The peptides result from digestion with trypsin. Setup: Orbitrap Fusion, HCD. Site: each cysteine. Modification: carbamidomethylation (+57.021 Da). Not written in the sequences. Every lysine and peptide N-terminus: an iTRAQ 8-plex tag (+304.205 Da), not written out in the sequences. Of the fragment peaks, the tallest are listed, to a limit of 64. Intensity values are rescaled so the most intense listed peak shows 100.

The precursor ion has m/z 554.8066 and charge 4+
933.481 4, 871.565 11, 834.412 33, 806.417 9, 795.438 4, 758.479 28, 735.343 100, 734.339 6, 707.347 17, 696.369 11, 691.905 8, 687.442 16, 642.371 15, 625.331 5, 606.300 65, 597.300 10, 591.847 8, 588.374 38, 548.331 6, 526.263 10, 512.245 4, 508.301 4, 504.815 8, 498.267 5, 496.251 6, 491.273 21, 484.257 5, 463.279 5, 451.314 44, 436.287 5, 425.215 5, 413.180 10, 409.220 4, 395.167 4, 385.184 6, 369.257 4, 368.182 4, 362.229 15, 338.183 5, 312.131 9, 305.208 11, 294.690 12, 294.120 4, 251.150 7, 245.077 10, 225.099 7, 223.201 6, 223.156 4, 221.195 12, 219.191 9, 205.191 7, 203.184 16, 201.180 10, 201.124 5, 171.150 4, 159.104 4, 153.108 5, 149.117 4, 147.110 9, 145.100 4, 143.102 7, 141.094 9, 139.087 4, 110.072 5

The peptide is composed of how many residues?
The peptide is 15 residues long.

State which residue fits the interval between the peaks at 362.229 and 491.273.
Delta = 129.044; match: glutamate (E) (residue mass 129.043).

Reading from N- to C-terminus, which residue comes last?
Lysine, i.e. K.

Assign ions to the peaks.
m/z 451.314: y1
m/z 588.374: y2
m/z 294.690: y2(2+)
m/z 687.442: y3
m/z 758.479: y4
m/z 871.565: y5
m/z 436.287: y5(2+)
m/z 504.815: y6(2+)
m/z 548.331: y7(2+)
m/z 591.847: y8(2+)
m/z 642.371: y9(2+)
m/z 691.905: y10(2+)
m/z 362.229: b1
m/z 491.273: b2
m/z 606.300: b3
m/z 735.343: b4
m/z 834.412: b5
m/z 933.481: b6
m/z 463.279: a2
m/z 707.347: a4
m/z 806.417: a5
m/z 201.124: internal-VT
m/z 223.156: internal-HL-28
m/z 225.099: internal-SH
m/z 245.077: internal-ED
m/z 251.150: internal-HL
m/z 294.120: internal-SSH-18
m/z 312.131: internal-SSH
m/z 338.183: internal-SHL
m/z 409.220: internal-SHLA
m/z 413.180: internal-TSSH
m/z 425.215: internal-SSHL
m/z 110.072: H immonium

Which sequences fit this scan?
GEDEVVTSSHLAVHK - 0.99

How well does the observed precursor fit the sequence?
That is an error of -3.8 ppm, since the calculated m/z is 554.8087.